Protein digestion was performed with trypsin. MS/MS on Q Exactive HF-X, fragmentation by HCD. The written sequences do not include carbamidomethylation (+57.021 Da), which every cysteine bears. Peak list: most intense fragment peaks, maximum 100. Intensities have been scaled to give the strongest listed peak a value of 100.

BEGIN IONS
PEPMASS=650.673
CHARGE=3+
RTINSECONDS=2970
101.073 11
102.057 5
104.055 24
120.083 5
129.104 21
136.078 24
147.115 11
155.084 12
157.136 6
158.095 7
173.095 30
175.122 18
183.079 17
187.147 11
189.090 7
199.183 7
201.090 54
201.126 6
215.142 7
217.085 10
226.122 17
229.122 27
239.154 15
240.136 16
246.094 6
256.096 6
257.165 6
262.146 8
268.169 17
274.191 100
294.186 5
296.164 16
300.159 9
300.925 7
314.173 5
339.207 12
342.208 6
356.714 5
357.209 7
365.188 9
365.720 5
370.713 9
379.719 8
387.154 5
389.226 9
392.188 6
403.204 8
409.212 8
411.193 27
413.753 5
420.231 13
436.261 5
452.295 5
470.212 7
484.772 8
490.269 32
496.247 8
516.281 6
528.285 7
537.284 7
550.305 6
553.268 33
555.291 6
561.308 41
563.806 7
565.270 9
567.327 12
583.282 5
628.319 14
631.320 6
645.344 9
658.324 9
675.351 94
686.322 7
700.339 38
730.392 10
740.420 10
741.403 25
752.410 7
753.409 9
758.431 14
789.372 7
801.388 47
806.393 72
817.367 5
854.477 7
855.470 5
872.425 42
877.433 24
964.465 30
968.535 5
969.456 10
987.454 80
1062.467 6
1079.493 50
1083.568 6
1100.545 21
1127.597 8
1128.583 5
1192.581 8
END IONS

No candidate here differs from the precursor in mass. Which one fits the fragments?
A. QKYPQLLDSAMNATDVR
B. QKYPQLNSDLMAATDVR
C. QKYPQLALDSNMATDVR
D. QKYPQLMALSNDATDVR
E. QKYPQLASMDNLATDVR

Option A.

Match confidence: high
Assigned peaks:
101.073: a1+
104.055: imm. M
120.083: b2-H2O++
136.078: imm. Y
155.084: internal AT-H2O
158.095: y1-NH3+
173.095: internal AT
175.122: y1+
189.090: internal TD-CO
201.126: internal LD-CO
217.085: internal TD
226.122: internal PQ
229.122: internal LD
239.154: b2-H2O+
240.136: b2-NH3+
246.094: internal MN
257.165: b2+
274.191: y2+
314.173: b5-H2O++
339.207: internal PQL
342.208: internal LLD
370.713: b6-H2O++
379.719: b6++
389.226: internal KYP
403.204: b3-NH3+
420.231: b3+
436.261: b7++
452.295: internal PQLL
484.772: b8-H2O++
490.269: y4+
528.285: b9-H2O++
561.308: y5+
563.806: b10-H2O++
628.319: b5-NH3+
645.344: b5+
658.324: y6-NH3+
675.351: y6+
740.420: b6-H2O+
741.403: b6-NH3+
758.431: b6+
789.372: y7-NH3+
806.393: y7+
877.433: y8+
964.465: y9+
968.535: b8-H2O+
1062.467: y10-NH3+
1079.493: y10+
1127.597: b10-NH3+
1192.581: y11+
Further peaks fit a co-eluting peptide: EAIDATFGSFDK/2 at m/z 650.81, with y1+ 147.115, b2+ 201.090, y2+ 262.146, y3+ 409.212, y4+ 496.247, y5+ 553.268, y6+ 700.339, y7+ 801.388, y8+ 872.425, y9+ 987.454, y10+ 1100.545